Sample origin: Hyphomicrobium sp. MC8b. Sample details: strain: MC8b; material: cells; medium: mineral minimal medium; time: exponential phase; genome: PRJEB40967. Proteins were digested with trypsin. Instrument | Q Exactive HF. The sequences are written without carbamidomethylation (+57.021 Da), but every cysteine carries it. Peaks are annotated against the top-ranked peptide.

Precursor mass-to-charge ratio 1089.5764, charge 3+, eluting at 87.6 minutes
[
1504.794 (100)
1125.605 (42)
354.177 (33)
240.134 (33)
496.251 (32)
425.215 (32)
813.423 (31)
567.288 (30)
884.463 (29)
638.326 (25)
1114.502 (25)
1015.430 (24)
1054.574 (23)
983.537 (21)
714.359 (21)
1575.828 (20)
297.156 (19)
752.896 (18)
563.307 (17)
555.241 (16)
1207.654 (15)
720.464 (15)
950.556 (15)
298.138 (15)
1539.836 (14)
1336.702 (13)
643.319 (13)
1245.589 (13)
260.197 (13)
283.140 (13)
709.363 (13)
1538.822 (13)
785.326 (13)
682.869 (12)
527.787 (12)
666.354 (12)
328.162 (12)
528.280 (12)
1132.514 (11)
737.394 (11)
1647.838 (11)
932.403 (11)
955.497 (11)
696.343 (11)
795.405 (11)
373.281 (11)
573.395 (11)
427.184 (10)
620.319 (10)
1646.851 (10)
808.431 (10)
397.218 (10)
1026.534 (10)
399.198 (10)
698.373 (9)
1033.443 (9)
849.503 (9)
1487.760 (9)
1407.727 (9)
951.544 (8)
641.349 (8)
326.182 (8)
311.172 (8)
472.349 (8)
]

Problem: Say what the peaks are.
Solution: 260.197 -> y2 +LK; 373.281 -> y3 +I; 472.349 -> y4 +V; 573.395 -> y5 +T; 720.464 -> y6 +F; 849.503 -> y7 +E; 950.556 -> y8 +T; 1207.654 -> y10 +EQ; 1336.702 -> y11 +E; 1407.727 -> y12 +A; 1504.794 -> y13 +P; 752.896 -> y13²⁺; 1575.828 -> y14 +A; 1646.851 -> y15 +A; 643.319 -> b7; 714.359 -> b8 +A; 813.423 -> b9 +V; 884.463 -> b10 +A; 983.537 -> b11 +V; 1054.574 -> b12 +A; 1125.605 -> b13 +A; 1487.760 -> y13-NH3; 696.343 -> b8-H2O; 795.405 -> b9-H2O; 240.134 -> internal-AAP; 283.140 -> internal-PGAG; 297.156 -> internal-AAPG; 298.138 -> internal-PAE; 311.172 -> internal-AAAP; 354.177 -> internal-PGAGA; 425.215 -> internal-PGAGAA; 427.184 -> internal-PAEE; 555.241 -> internal-PAEEQ

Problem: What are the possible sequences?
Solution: WGVSAAAAVAVAAAPGAGAAAAPAEEQTEFTVILK [0.98]

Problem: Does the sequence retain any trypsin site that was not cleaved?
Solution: None.

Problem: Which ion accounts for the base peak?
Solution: m/z 1504.794 corresponds to y13, i.e. the last 13 residues (PAEEQTEFTVILK), charge 1+.

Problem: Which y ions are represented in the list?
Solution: y2, y3, y4, y5, y6, y7, y8, y10, y11, y12, y13, y14 and y15.